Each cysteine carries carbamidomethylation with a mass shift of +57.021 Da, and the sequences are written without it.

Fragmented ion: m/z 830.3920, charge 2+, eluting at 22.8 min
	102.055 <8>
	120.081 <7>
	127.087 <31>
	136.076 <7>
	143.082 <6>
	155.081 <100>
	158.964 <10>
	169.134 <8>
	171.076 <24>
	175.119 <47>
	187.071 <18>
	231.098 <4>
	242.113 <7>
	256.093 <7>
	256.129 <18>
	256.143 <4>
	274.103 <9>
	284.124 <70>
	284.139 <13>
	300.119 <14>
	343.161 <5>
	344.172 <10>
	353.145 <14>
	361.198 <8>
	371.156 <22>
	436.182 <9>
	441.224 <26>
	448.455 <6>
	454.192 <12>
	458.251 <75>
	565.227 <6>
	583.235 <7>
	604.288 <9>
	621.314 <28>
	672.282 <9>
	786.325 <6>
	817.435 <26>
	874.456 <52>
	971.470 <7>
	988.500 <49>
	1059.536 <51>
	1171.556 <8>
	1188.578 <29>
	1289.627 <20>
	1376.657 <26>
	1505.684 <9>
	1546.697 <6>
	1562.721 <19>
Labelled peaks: 175.119 -> y1; 361.198 -> y2; 458.251 -> y3; 621.314 -> y4; 817.435 -> y6; 874.456 -> y7; 988.500 -> y8; 1059.536 -> y9; 1188.578 -> y10; 1289.627 -> y11; 1376.657 -> y12; 1562.721 -> y14; 155.081 -> b2; 284.124 -> b3; 371.156 -> b4; 672.282 -> b7; 786.325 -> b8; 344.172 -> y2-NH3; 441.224 -> y3-NH3; 604.288 -> y4-NH3; 971.470 -> y8-NH3; 1171.556 -> y10-NH3; 353.145 -> b4-H2O; 454.192 -> b5-H2O; 583.235 -> b6-H2O; 127.087 -> a2; 256.129 -> a3; 343.161 -> a4; 187.071 -> int GE; 231.098 -> int TE; 256.093 -> int GES-H2O; 256.143 -> int PW-CO; 274.103 -> int GES; 284.139 -> int PW; 102.055 -> E immonium; 136.076 -> Y immonium
Possible peptides:
- PGESTEANGPVYPWR [0.99]
Molecular formula: C74H106N20O24
Calculated monoisotopic mass: 1658.7689 Da
Mass error: +0.3 ppm
Observed mass: 1658.769 Da
Order taken from the database: P10-V11

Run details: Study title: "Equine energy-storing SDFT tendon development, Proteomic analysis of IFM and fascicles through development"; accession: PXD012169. The sample analysed here came from Equus caballus. Recorded for this sample: material: superficial digital flexor tendon interfascicular matrix; time: 1-2 years. Proteins were digested with trypsin. Tandem mass spectra were obtained on Q Exactive.